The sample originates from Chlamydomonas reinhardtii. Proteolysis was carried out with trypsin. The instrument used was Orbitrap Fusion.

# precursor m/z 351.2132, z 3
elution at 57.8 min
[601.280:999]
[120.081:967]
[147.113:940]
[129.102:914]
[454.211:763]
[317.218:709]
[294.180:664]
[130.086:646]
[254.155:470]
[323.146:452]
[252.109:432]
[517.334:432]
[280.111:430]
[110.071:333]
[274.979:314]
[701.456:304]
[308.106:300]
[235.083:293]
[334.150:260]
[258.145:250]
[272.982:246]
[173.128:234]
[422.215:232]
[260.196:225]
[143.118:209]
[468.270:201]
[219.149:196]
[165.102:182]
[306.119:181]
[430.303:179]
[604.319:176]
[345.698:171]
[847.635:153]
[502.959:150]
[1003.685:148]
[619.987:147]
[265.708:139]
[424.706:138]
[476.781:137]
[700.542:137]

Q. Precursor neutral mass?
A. The neutral mass is 1050.618 Da, from (m/z − 1.00728) × 3.

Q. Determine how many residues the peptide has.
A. 10 residues in total.

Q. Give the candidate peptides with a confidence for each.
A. VNHALSLGLK
How sure: 99%

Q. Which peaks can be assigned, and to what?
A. 110.071 immonium H, 129.102 y1-H2O, 130.086 y1-NH3, 147.113 y1, 258.145 int. SLG, 260.196 y2, 317.218 y3, 323.146 int. NHA, 334.150 b3-NH3, 422.215 b4, 430.303 y4, 468.270 y9-NH3 2+, 476.781 y9 2+, 517.334 y5, 604.319 b6-H2O, 701.456 y7

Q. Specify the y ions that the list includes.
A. y1, y2, y3, y4, y5, y7 and y9.

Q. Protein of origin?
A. Guanine deaminase (CHLRE_03g145267v5, A0A2K3DVB1), residues 306 to 315.

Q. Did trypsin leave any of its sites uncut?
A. No.

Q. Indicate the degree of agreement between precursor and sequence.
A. That is an error of -0.8 ppm, since the calculated m/z is 351.2135.